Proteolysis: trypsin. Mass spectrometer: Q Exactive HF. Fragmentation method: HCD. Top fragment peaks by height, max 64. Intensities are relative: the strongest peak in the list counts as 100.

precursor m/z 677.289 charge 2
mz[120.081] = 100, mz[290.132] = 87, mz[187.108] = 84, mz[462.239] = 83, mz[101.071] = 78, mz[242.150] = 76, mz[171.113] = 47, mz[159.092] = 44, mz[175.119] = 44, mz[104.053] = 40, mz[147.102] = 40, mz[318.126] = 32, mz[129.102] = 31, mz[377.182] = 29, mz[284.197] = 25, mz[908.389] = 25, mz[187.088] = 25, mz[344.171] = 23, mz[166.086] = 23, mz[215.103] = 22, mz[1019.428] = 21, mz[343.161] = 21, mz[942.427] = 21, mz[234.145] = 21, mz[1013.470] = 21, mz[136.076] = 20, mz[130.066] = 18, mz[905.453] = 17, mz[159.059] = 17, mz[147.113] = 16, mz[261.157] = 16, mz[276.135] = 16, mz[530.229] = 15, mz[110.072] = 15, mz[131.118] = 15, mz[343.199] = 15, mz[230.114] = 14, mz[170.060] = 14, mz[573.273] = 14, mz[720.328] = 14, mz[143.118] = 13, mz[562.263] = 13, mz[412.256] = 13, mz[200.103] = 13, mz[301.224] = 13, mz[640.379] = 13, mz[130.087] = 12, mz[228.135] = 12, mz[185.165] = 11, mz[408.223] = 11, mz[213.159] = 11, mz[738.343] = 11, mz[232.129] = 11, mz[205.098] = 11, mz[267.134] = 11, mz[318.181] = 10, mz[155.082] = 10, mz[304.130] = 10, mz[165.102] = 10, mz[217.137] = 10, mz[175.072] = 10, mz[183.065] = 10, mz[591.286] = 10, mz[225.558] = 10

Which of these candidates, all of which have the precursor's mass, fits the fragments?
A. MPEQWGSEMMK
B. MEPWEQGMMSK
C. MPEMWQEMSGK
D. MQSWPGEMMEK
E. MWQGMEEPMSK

Option E.

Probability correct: 99%
Peak annotations: imm Q = 101.07 | imm M = 104.05 | y1-H2O = 129.10 | y1-NH3 = 130.09 | y1 = 147.11 | imm W = 159.09 | y2 = 234.15 | a2 = 290.13 | b2 = 318.13 | y4 = 462.24 | y5-H2O = 573.27 | y5 = 591.29 | y6 = 720.33 | y8 = 908.39 | y9-NH3 = 1019.43